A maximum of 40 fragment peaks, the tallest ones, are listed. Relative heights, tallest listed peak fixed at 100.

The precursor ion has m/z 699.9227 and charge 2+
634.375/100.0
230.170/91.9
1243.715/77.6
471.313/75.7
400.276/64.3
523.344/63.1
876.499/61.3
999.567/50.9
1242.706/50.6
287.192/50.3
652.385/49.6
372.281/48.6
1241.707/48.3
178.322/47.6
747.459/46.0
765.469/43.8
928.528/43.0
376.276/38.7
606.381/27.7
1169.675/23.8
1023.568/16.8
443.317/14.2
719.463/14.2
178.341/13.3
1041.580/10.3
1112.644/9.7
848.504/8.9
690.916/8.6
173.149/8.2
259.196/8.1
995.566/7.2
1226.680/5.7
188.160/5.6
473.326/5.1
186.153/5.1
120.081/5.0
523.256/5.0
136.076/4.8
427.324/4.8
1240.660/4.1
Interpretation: [TMT6plex]-GIAYIEFK[TMT6plex]
Match probability: 0.99
Mods: a TMT 6/10/11-plex tag on the N-terminus and a TMT 6/10/11-plex tag on K8; Monoisotopic mass: 1397.8324 Da; Precursor error: -1.1 ppm; Backbone bonds with an ion: 7 of 7; Protein: Nucleolin (NCL, P19338); Measured neutral mass: 1397.831 Da; Order not shown by the fragments: none
Explained peaks: 376.276 (y1), 523.344 (y2), 652.385 (y3), 765.469 (y4), 928.528 (y5), 999.567 (y6), 1112.644 (y7), 287.192 (b1), 400.276 (b2), 471.313 (b3), 634.375 (b4), 747.459 (b5), 876.499 (b6), 1023.568 (b7), 259.196 (a1), 372.281 (a2), 443.317 (a3), 606.381 (a4), 719.463 (a5), 848.504 (a6), 690.916 (precursor-H2O++), 120.081 (imm F), 136.076 (imm Y), 230.170 (cleaved tag)

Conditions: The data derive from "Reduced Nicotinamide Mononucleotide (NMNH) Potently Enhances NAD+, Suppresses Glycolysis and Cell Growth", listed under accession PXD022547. The sample material stems from Homo sapiens. Experimental condition: material: cultured cells. The protease used was trypsin. Instrument and fragmentation method: Orbitrap Fusion Lumos, HCD.